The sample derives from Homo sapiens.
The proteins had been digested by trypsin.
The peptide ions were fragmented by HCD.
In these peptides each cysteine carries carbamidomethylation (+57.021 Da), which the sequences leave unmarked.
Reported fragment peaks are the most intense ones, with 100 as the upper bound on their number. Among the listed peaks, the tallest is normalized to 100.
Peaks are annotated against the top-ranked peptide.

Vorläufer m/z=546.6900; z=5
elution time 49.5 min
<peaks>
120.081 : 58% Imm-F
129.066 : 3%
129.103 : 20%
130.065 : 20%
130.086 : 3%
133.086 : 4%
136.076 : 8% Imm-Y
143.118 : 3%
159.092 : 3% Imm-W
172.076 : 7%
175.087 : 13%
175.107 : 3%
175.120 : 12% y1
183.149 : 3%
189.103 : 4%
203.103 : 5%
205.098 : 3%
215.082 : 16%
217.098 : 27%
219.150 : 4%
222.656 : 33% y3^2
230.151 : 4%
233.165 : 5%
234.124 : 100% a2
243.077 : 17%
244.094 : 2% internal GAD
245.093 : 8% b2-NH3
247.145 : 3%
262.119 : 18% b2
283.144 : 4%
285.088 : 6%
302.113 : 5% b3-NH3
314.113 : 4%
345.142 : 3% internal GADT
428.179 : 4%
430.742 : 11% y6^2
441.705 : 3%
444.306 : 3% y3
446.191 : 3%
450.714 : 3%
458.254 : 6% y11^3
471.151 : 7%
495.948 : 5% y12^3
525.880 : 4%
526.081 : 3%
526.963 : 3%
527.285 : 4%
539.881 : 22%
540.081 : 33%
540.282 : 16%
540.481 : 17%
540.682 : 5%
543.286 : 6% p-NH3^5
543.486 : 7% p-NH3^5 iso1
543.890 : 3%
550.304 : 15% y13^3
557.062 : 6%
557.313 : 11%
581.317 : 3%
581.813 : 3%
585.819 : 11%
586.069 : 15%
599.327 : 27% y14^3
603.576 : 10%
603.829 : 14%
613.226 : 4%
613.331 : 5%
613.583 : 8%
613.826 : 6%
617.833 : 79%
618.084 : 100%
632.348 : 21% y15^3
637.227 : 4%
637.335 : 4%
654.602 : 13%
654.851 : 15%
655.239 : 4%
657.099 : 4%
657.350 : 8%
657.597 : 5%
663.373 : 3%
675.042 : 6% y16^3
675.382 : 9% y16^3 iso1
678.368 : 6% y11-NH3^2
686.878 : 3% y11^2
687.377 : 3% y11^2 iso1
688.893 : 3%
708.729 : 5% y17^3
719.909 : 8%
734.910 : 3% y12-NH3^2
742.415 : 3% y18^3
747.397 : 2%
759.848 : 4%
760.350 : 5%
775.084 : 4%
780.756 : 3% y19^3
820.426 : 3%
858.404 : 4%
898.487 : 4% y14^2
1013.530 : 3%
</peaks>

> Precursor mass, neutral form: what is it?
2728.414 Da, i.e. (m/z − 1.00728) × 5.

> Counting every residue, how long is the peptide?
23 residues in total.

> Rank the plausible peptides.
NFGADTTKVFYIGLRGEWTELRR - near certain, 99%